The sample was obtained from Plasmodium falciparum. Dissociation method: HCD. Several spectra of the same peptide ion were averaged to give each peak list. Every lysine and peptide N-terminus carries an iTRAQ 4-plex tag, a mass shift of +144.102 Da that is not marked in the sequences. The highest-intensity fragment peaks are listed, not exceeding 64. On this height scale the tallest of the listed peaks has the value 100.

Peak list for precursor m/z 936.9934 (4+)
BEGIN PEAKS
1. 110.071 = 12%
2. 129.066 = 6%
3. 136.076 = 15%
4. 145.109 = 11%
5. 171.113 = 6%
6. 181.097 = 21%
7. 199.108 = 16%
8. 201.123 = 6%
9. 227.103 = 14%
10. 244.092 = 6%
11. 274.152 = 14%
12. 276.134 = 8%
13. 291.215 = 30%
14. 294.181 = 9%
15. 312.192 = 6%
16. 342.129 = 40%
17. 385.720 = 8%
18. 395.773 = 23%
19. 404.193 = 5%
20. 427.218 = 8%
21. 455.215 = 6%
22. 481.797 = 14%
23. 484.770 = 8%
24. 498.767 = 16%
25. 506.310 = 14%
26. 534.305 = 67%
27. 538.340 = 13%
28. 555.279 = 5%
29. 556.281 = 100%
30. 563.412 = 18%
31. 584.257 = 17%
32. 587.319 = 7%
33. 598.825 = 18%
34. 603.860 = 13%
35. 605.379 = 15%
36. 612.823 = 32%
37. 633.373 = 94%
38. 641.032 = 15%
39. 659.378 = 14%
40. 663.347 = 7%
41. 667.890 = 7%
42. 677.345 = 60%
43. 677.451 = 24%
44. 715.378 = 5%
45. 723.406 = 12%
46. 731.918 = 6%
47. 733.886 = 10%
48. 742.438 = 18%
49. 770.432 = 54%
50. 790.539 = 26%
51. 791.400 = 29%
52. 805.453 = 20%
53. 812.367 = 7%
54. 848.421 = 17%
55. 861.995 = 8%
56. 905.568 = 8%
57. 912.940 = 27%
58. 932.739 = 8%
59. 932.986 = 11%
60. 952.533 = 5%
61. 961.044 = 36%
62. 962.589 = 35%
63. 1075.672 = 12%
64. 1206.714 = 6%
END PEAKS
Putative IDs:
  EIFVHPEDIELDNEPTLFQQMLGDINKK | 99%
Mods: only the fixed ones; Calculated mass: 3743.9446 Da; Intensity explained: 93%; Stretches of unproven order: I2-F3, P6-E7, P15-T16
Explained peaks:
BEGIN PEAKS
1. 110.071 = 12% = immonium H
2. 129.066 = 6% = unknown
3. 136.076 = 15% = unknown
4. 145.109 = 11% = intact tag
5. 171.113 = 6% = LG internal
6. 181.097 = 21% = PT-18 internal
7. 199.108 = 16% = PT internal
8. 201.123 = 6% = unknown
9. 227.103 = 14% = PE internal
10. 244.092 = 6% = NE internal
11. 274.152 = 14% = b1
12. 276.134 = 8% = FQ internal
13. 291.215 = 30% = y1
14. 294.181 = 9% = PTL-18 internal
15. 312.192 = 6% = PTL internal
16. 342.129 = 40% = PED internal
17. 385.720 = 8% = b5^2
18. 395.773 = 23% = y4^2
19. 404.193 = 5% = FQQ internal
20. 427.218 = 8% = unknown
21. 455.215 = 6% = PEDI internal
22. 481.797 = 14% = y6^2
23. 484.770 = 8% = unknown
24. 498.767 = 16% = b7^2
25. 506.310 = 14% = a3
26. 534.305 = 67% = b3
27. 538.340 = 13% = y7^2
28. 555.279 = 5% = unknown
29. 556.281 = 100% = b8^2
30. 563.412 = 18% = y2
31. 584.257 = 17% = PEDIE internal
32. 587.319 = 7% = PTLFQ internal
33. 598.825 = 18% = unknown
34. 603.860 = 13% = y8^2
35. 605.379 = 15% = a4
36. 612.823 = 32% = b9^2
37. 633.373 = 94% = b4
38. 641.032 = 15% = y14^3
39. 659.378 = 14% = y9-17^2
40. 663.347 = 7% = unknown
41. 667.890 = 7% = y9^2
42. 677.345 = 60% = b10^2
43. 677.451 = 24% = y3
44. 715.378 = 5% = PTLFQQ internal
45. 723.406 = 12% = y10-17^2
46. 731.918 = 6% = y10^2
47. 733.886 = 10% = b11^2
48. 742.438 = 18% = a5
49. 770.432 = 54% = b5
50. 790.539 = 26% = y4
51. 791.400 = 29% = b12^2
52. 805.453 = 20% = y11^2
53. 812.367 = 7% = unknown
54. 848.421 = 17% = b13^2
55. 861.995 = 8% = y12^2
56. 905.568 = 8% = y5
57. 912.940 = 27% = b14^2
58. 932.739 = 8% = parent-17^4
59. 932.986 = 11% = parent-17^4 iso1
60. 952.533 = 5% = y14-17^2
61. 961.044 = 36% = y14^2
62. 962.589 = 35% = y6
63. 1075.672 = 12% = y7
64. 1206.714 = 6% = y8
END PEAKS